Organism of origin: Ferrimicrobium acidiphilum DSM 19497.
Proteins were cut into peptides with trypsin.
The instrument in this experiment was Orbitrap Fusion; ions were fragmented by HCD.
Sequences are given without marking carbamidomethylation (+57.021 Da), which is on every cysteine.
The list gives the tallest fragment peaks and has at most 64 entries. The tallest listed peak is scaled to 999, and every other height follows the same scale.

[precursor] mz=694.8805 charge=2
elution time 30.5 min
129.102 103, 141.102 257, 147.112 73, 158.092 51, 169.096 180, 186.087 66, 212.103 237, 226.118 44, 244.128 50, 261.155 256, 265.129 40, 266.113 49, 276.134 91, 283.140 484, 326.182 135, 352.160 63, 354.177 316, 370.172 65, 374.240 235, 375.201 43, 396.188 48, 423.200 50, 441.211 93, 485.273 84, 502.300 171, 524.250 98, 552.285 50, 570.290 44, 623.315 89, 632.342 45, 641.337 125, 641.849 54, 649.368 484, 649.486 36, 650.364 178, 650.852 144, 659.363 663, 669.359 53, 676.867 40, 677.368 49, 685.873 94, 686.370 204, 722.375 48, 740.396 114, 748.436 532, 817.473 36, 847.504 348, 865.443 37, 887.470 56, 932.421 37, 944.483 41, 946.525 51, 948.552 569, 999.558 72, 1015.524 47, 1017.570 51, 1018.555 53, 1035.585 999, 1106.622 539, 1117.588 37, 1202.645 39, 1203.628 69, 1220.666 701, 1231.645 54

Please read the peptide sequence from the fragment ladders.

The neutral mass is 1387.746 Da for the 2+ precursor at m/z 694.8805.

y series from the C-terminal end, starting value H2O + H+ (19.018):
y1 147.112: +128.094 = K
y2 261.155: +114.043 = N
y3 374.240: +113.085 = L/I
y4 502.300: +128.060 = Q
y5 649.368: +147.068 = F
y6 748.436: +99.068 = V
y7 847.504: +99.068 = V
y8 948.552: +101.048 = T
y9 1035.585: +87.033 = S
y10 1106.622: +71.037 = A
y11 1220.666: +114.044 = N
What is left from the last y ion to MH+: 168.09 = a gap consistent with A + P

The b-ion series, read from the N-terminus, with a start of 1.007 (one proton):
b2 169.096: +168.089 = a gap consistent with A + P
b3 283.140: +114.044 = N
b4 354.177: +71.037 = A
b5 441.211: +87.034 = S
b(n) 740.396: +299.185 = a stretch that the mass alone does not identify
b(n) 887.470: +147.074 = F
b(n) 1015.524: +128.054 = Q
The whole peptide (MH+ - H2O) lies 355.22 above the last b ion, matching a stretch that the mass alone does not identify

Result: <gap 168.089>NASTVVFQLNK, incomplete where a mass is shown. Mass does not tell L from I, so L stands for either.

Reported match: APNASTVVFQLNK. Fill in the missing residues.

Gap 168.089 -> AP (168.090)
The peptide's calculated mass is 1387.746 Da.

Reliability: 0.99
Assigned peaks: 129.10 y1-H2O, 141.10 a2, 147.11 y1, 158.09 internal NA-CO, 169.10 b2, 186.09 internal NA, 212.10 internal PN, 244.13 y2-NH3, 261.16 y2, 265.13 b3-H2O, 266.11 b3-NH3, 276.13 internal FQ, 283.14 b3, 326.18 a4, 354.18 b4, 370.17 internal PNAS, 374.24 y3, 375.20 internal VFQ, 423.20 b5-H2O, 441.21 b5, 485.27 y4-NH3, 502.30 y4, 524.25 b6-H2O, 570.29 internal PNASTV, 623.32 b7-H2O, 632.34 y5-NH3, 649.37 y5, 650.36 y12-H2O++, 650.85 y12-NH3++, 659.36 y12++, 685.87 parent-H2O++, 686.37 parent-NH3++, 740.40 b8, 748.44 y6, 847.50 y7, 887.47 b9, 948.55 y8, 1015.52 b10, 1017.57 y9-H2O, 1018.56 y9-NH3, 1035.59 y9, 1106.62 y10, 1202.65 y11-H2O, 1203.63 y11-NH3, 1220.67 y11